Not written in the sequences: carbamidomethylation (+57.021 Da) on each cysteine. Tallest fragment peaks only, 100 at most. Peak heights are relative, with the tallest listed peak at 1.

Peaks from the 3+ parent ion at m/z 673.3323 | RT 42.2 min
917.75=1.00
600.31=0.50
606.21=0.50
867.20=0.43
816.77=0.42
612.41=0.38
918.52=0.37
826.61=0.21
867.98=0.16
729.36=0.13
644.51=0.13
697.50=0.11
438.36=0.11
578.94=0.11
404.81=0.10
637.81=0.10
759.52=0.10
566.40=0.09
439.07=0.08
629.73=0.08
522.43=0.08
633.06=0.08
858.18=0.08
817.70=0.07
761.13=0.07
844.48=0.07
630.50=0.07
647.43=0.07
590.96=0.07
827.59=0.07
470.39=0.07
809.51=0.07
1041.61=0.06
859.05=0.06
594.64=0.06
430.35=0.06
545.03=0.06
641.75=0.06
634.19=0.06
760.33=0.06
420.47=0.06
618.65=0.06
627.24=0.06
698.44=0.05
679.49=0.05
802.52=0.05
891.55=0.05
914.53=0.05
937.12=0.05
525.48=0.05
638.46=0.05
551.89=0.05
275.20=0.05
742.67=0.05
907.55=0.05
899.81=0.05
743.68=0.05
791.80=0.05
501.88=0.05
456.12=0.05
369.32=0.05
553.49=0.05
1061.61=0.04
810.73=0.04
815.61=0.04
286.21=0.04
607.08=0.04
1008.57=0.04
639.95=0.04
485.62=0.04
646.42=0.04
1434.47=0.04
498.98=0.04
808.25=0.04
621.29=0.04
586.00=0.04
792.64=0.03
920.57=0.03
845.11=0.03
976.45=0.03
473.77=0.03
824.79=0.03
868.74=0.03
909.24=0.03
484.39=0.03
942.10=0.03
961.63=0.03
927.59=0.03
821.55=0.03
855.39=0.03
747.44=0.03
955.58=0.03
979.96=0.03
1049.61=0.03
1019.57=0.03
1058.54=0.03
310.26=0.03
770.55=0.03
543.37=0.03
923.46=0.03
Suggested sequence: ALTTNCVW[Dioxidation]TIEMKPGHK
Confidence in the match: high, 85%
Could also be: -
Mods: dioxidation on W8
Share of listed intensity explained: 42%
Cleavages seen: 10 of 16
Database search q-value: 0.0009
Observed mass: 2016.975 Da
Assigned peaks: 286.21 b3; 369.32 b4-H2O; 438.36 y4; 470.39 y8++; 566.40 y5; 606.21 y15-H2O+++; 612.41 y15+++; 629.73 y10++; 697.50 y6; 698.44 y6 13C; 759.52 y12++; 816.77 y13++; 826.61 y7; 827.59 y7 13C; 867.20 y14++; 917.75 y15++

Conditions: The sample was sourced from Sus scrofa domesticus. The peptides come from proteins digested with trypsin. MS2 spectra: CID, acquired on LTQ Orbitrap Velos. Low-resolution MS/MS; allow 0.5 m/z on fragment masses.